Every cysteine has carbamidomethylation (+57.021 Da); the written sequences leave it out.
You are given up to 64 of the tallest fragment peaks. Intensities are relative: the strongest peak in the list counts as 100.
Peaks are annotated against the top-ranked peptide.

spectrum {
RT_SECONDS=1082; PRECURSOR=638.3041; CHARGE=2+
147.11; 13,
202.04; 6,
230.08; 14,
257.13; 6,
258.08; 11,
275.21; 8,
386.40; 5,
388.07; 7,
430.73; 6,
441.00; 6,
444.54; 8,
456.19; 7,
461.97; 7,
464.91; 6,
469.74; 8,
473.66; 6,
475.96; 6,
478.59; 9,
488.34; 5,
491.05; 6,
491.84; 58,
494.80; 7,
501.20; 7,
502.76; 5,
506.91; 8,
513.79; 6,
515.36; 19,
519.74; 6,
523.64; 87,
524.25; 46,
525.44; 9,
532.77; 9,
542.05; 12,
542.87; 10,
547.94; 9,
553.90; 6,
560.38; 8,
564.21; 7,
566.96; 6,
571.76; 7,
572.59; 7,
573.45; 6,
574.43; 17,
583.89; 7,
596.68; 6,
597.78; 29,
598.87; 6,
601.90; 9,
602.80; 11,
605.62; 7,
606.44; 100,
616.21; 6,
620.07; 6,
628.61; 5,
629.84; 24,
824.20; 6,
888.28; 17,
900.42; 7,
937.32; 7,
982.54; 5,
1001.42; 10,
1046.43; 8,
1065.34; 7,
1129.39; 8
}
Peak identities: 147.11 = y1+, 275.21 = y2+, 1046.43 = y8+, 523.64 = y8++, 230.08 = b2+, 456.19 = b4+, 888.28 = b7+, 1001.42 = b8+, 1129.39 = b9+, 257.13 = y2-H2O+, 258.08 = y2-NH3+, 202.04 = a2+
Plausible peptides: {"NDPERM[Oxidation]ELQK": "98%"}
Mods: oxidation on M6
Mass error: +0.9 ppm
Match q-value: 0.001
Source protein: Large ribosomal subunit protein bL33 (rpmG, E8RK60)
Location: 25-34
Organism: Filifactor alocis

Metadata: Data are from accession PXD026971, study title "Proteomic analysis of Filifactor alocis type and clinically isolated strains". organism=Filifactor alocis. The proteins had been digested by trypsin. MS/MS on Orbitrap Fusion, fragmentation by HCD. Low-resolution MS/MS; allow 0.5 m/z on fragment masses.